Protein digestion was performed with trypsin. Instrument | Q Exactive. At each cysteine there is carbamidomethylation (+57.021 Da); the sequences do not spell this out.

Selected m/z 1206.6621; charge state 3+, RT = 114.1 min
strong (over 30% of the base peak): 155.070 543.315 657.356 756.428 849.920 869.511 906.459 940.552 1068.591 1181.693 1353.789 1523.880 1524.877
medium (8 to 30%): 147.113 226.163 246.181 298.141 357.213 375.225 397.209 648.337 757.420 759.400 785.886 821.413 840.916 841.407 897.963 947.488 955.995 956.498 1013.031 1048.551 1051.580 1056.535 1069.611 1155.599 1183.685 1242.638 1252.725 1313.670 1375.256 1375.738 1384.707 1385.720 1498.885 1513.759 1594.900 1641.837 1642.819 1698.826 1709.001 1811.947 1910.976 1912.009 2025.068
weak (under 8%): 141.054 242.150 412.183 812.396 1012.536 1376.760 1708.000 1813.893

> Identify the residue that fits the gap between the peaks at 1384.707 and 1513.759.
Gap of 129.052 observed, consistent with residue mass 129.043 for glutamate (E).

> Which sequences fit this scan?
DSLTVSRPAEVSAAEGAGLVIAGLTALQALVNPAEVK, almost certain

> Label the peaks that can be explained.
657.356 → y6+
543.315 → y5+
849.920 → b18++
1068.591 → y10+
940.552 → y9+
1524.877 → y15+ 13C
1523.880 → y15+
906.459 → b19++
1181.693 → y11+
1353.789 → y13+
869.511 → y8+
756.428 → y7+
1252.725 → y12+
1594.900 → y16+
246.181 → y2+
1313.670 → b13+
759.400 → b7+
956.498 → b20++ 13C
1155.599 → b11+
785.886 → b16++
1056.535 → b10+
1385.720 → b14+ 13C
821.413 → b17++
1513.759 → b15+
1384.707 → b14+
397.209 → PAEV internal
147.113 → y1+
1910.976 → b20+
955.995 → b20++
841.407 → b18-NH3++
375.225 → y3+
1375.256 → b29++
298.141 → b3-H2O+
947.488 → b20-NH3++
1698.826 → b18+
1013.031 → b21++ 13C
1709.001 → y17+ 13C
840.916 → b18-H2O++
1051.580 → y10-NH3+
357.213 → y3-H2O+
648.337 → b13-H2O++
1242.638 → b12+
1708.000 → y17+
812.396 → b17-H2O++
242.150 → LQ internal
1012.536 → b21++
412.183 → NPAE internal

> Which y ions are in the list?
y1, y2, y3, y5, y6, y7, y8, y9, y10, y11, y12, y13, y15, y16 and y17.

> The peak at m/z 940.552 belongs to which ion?
At m/z 940.552 the ion is y9+, which denotes the last 9 residues (ALVNPAEVK), charge 1+.

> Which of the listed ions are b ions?
b7, b10, b11, b12, b13, b14, b15, b16, b17, b18, b19, b20, b21 and b29.